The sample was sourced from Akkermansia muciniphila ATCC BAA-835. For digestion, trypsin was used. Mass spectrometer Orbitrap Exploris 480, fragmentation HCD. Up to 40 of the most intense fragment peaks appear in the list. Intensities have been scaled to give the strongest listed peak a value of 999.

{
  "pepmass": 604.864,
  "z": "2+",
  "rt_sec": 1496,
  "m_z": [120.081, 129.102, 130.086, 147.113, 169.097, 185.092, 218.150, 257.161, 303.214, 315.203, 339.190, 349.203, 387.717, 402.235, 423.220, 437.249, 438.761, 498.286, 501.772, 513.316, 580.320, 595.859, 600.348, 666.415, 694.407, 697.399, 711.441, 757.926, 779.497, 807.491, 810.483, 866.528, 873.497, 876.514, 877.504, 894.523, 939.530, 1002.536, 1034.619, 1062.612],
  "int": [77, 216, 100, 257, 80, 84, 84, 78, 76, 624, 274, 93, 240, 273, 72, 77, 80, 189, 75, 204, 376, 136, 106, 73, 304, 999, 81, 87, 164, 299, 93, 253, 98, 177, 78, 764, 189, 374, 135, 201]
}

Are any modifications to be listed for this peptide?
No, there is none to report.

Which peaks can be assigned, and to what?
* 147.113 = y1 +K
* 218.150 = y2 +A
* 315.203 = y3 +P
* 402.235 = y4 +S
* 711.441 = y7 +PVL
* 939.530 = y9 +PM
* 498.286 = b4
* 694.407 = b6 +PV
* 807.491 = b7 +L
* 894.523 = b8 +S
* 1062.612 = b10 +PA
* 129.102 = y1-H2O
* 130.086 = y1-NH3
* 339.190 = b6-NH3^2+
* 876.514 = b8-H2O
* 877.504 = b8-NH3
* 438.761 = b8-H2O^2+
* 666.415 = a6
* 779.497 = a7
* 866.528 = a8
* 1034.619 = a10
* 595.859 = prec-H2O^2+
* 185.092 = internal SP

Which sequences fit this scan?
RLPMPVLSPAK
Probability: 99%
Likely co-fragmented peptide: APRPSAPPVELPSPAVAR [z=3] - b2 169.097, y5 513.316, b6 580.320, y6 600.348, y7 697.399, y8 810.483, b9 873.497, b10 1002.536